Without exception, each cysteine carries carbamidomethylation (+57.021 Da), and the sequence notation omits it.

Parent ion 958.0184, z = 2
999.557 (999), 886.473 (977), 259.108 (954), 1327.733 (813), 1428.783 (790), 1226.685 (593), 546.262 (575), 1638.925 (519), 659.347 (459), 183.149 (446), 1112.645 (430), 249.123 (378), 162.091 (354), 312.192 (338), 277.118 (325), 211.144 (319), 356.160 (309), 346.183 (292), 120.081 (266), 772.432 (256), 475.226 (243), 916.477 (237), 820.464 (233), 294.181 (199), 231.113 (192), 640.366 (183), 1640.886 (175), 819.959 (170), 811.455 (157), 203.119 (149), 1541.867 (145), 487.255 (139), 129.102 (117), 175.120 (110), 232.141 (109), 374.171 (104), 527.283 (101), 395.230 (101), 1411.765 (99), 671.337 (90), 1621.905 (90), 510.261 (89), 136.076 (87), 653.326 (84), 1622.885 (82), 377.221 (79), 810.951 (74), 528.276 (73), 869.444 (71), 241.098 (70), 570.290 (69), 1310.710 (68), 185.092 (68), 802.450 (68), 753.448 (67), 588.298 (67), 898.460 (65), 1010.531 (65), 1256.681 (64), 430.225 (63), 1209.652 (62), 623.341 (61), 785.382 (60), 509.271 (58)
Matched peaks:
175.120	y1
232.141	y2
346.183	y3
475.226	y4
546.262	y5
659.347	y6
772.432	y7
886.473	y8
999.557	y9
1112.645	y10
1226.685	y11
1327.733	y12
1428.783	y13
1541.867	y14
1638.925	y15
819.959	y15++
277.118	b2
374.171	b3
487.255	b4
588.298	b5
916.477	b8
1256.681	b11
869.444	y8-NH3
1209.652	y11-NH3
1310.710	y12-NH3
1411.765	y13-NH3
1621.905	y15-NH3
810.951	y15-H2O++
811.455	y15-NH3++
259.108	b2-H2O
356.160	b3-H2O
570.290	b5-H2O
671.337	b6-H2O
785.382	b7-H2O
898.460	b8-H2O
162.091	a1
249.123	a2
183.149	internal PL-CO
185.092	internal SP
211.144	internal PL
294.181	internal PLT-H2O
312.192	internal PLT
527.283	internal PLTTN
640.366	internal PLTTNL
120.081	imm F
820.464	y15++ isotope
Assignment: (ac)-FSPLTTNLINLLAENGR (prob. 0.80)

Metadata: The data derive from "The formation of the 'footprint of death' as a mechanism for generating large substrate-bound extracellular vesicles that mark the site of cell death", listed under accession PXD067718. Taxonomy: Homo sapiens. Protease used: trypsin. The measurements used Orbitrap Eclipse as the mass spectrometer and HCD for fragmentation.